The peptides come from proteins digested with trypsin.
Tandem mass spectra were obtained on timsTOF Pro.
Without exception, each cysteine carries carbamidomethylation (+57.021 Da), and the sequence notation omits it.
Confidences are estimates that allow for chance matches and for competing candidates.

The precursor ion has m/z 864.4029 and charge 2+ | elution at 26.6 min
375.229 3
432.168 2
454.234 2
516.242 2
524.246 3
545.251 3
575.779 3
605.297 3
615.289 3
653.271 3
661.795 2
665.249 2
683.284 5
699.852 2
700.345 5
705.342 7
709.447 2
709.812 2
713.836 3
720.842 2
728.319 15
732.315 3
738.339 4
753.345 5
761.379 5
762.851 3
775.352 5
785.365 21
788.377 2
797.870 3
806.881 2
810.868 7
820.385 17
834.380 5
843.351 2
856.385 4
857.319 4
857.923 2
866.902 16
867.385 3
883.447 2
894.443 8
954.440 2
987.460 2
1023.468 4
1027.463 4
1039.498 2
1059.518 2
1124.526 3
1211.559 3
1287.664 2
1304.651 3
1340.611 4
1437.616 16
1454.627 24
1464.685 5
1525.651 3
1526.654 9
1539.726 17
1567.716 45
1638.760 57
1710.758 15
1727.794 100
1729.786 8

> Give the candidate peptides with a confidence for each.
EHSAVEQLETSQDLAA
Conf.: 99%

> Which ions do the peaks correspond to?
{"b5": 524.246, "b12-NH3++": 661.795, "y7": 705.342, "b14-H2O++": 775.352, "b15-H2O++": 810.868, "y8": 834.380, "b8": 894.443, "b9": 1023.468, "b10": 1124.526, "b11": 1211.559, "b13-NH3": 1437.616, "b13": 1454.627, "a14": 1539.726, "b14": 1567.716, "b15": 1638.760}

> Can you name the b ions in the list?
b5, b8, b9, b10, b11, b13, b14 and b15.

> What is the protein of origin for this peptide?
Mucin-7 (PDIGIT_LOCUS8812, A0A9W4UIQ4), residues 757 to 772.

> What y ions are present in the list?
y7 and y8.

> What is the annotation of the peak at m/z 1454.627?
The ion observed at m/z 1454.627 is b13. It represents the first 13 residues (EHSAVEQLETSQD), charge 1+.